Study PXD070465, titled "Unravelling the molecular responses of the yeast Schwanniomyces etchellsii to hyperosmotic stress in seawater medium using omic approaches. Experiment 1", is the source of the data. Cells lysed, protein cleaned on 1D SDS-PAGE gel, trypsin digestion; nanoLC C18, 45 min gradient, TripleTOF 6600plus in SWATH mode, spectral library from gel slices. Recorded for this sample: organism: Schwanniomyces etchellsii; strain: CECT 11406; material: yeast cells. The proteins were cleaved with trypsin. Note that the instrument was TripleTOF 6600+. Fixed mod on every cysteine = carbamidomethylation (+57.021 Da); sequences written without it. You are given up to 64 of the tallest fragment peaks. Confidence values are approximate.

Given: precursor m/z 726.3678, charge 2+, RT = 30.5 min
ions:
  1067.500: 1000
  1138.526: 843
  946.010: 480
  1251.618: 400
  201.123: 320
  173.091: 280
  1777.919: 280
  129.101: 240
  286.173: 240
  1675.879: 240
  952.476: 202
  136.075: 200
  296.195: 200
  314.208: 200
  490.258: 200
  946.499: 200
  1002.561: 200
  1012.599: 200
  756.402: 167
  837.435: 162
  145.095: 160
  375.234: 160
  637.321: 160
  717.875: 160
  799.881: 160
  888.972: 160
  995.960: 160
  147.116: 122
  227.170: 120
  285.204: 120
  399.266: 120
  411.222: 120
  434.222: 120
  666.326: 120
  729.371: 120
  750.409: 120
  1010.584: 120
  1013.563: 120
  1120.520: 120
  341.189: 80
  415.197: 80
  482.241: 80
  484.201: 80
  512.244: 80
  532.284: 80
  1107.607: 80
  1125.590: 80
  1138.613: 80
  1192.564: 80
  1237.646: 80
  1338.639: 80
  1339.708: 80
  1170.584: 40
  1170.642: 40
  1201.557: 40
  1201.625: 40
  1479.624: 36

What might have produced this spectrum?
LSIADDSIFDDIK - very strong, 99%

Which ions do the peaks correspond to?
{"y1-18": 129.101, "b2": 201.123, "b3-18": 296.195, "b3": 314.208, "y4": 490.258, "y5": 637.321, "y6": 750.409, "y7": 837.435, "y8": 952.476, "y9": 1067.500, "y10-18": 1120.520, "y10": 1138.526, "y11": 1251.618, "y12": 1338.639}

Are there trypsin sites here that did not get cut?
None.

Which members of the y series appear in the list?
y4, y5, y6, y7, y8, y9, y10, y11 and y12.